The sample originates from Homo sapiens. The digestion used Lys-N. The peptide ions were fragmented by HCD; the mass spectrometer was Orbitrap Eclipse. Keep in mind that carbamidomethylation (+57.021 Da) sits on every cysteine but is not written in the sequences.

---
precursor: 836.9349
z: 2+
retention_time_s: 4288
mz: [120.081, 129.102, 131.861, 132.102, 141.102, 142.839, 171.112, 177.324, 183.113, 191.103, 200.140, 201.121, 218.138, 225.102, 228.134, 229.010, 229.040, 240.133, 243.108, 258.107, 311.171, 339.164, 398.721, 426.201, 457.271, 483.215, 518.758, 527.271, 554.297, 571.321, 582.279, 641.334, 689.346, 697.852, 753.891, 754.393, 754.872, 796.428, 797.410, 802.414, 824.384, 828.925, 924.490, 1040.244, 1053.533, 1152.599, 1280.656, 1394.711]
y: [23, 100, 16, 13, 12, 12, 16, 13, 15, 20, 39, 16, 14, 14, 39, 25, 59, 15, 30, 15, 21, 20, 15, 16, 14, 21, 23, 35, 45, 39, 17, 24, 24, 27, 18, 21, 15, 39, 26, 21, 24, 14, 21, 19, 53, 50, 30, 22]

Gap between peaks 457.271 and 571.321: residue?
Gap: 114.050 | Match: asparagine (N) | Residue mass: 114.043

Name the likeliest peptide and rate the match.
KQLSNPQQEVQNIF (confidence 0.99)

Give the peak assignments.
imm(F) at 120.08, int. VQ-CO at 200.14, int. VQ at 228.13, b2-NH3 at 240.13, int. QN at 243.11, int. QE at 258.11, b7++ at 398.72, b4 at 457.27, b9-NH3++ at 518.76, b9++ at 527.27, b5-NH3 at 554.30, b5 at 571.32, b12-NH3++ at 689.35, b12++ at 697.85, b13++ at 754.39, b7 at 796.43, b8 at 924.49, b9 at 1053.53, b10 at 1152.60, b11 at 1280.66, b12 at 1394.71

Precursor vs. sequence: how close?
Since the calculated m/z is 836.9363, the error works out to -1.7 ppm.

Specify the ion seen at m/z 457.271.
You are looking at b4 at m/z 457.271, which corresponds to the first 4 residues (KQLS), charge 1+.

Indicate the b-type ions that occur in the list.
b4, b5, b7, b8, b9, b10, b11, b12 and b13.

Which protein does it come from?
AP-2 complex subunit alpha-2 (AP2A2, O94973), residues 842 to 855.